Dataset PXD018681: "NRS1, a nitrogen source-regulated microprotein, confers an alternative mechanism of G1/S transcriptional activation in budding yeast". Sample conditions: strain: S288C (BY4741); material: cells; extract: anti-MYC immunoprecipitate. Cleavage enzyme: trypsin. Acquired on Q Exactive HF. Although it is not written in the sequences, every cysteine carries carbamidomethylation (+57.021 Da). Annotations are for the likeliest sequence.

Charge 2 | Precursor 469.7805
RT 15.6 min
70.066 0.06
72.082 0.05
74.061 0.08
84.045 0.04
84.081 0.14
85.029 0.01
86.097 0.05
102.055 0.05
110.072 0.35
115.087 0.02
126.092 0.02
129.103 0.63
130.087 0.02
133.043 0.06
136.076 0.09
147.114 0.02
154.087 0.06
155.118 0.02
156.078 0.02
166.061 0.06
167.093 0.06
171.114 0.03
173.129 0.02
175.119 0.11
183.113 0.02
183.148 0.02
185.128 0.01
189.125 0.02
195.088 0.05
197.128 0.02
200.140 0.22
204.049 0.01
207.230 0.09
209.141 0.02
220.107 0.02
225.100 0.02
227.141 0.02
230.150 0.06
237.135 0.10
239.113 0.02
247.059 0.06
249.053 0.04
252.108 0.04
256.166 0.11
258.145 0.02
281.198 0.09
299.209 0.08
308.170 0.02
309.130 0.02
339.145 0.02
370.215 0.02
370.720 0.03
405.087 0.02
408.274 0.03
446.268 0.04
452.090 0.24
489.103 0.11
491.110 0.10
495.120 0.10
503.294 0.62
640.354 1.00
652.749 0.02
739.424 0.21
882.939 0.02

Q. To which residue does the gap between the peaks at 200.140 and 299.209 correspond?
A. Between the peaks lies a gap of 99.069, matching valine (V), for which the residue mass is 99.068.

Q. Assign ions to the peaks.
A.
y1 +R: 175.119
y5: 503.294
y6 +H: 640.354
y7 +V: 739.424
y7^2: 370.215
b2 +AK: 200.140
b3 +V: 299.209
b2-17: 183.113
b3-18: 281.198
int(HG-28): 167.093
int(LA): 185.128
int(HG): 195.088
int(VH-28): 209.141
int(VH): 237.135
int(GSL): 258.145
Imm-V: 72.082
Imm-K-17: 84.081
Imm-L/I: 86.097
Imm-H: 110.072

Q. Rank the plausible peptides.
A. AKVHGSLAR 0.95